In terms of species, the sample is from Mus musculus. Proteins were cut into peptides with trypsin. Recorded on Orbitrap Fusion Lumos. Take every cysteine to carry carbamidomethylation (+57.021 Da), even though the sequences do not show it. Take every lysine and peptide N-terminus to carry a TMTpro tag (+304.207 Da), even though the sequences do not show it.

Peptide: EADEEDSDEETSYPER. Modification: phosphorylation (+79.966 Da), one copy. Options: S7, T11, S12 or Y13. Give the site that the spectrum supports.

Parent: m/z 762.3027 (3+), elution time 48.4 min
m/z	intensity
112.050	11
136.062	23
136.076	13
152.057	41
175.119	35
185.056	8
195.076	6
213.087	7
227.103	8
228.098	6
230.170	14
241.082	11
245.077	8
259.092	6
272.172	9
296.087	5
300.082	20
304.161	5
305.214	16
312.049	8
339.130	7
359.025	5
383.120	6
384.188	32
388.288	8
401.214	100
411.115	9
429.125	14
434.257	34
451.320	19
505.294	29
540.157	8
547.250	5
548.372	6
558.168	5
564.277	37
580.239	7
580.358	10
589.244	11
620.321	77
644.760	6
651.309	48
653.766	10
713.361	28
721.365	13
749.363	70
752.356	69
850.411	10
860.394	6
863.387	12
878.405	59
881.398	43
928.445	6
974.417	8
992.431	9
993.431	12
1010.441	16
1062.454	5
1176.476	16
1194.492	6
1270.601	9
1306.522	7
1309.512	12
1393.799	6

The site is S7: EADEEDS(+79.97)DEETSYPER. y6+ at 752.356, y7+ at 881.398 and y8+ at 1010.441 can be matched with the modification on S7, but not with it on T11. Supporting ion data: y5+ at 651.309, y6+ at 752.356 and y7+ at 881.398. Fit: S7, not S12. y5+ at 651.309, y6+ at 752.356 and y7+ at 881.398 can be explained by S7 but not by Y13.

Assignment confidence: 0.99
Fragment assignments:
401.214: y3+
620.321: b3+
749.363: b4+
752.356: y6+
878.405: b5+
651.309: y5+
881.398: y7+
564.277: y4+
175.119: y1+
434.257: b1+
384.188: y3-NH3+
505.294: b2+
1010.441: y8+
305.214: tag ion
136.076: imm. Y
721.365: a4+
1309.512: y11-H3PO4+
863.387: y7-H2O+
993.431: b6+
241.082: int(EE-H2O)
850.411: a5+
992.431: y8-H2O+
227.103: int(PE)
245.077: int(DE)
1306.522: b9-H3PO4+
259.092: int(EE)
860.394: b5-H2O+
1194.492: y10-H3PO4+
1062.454: b7-H3PO4+
304.161: y2+
547.250: y4-NH3+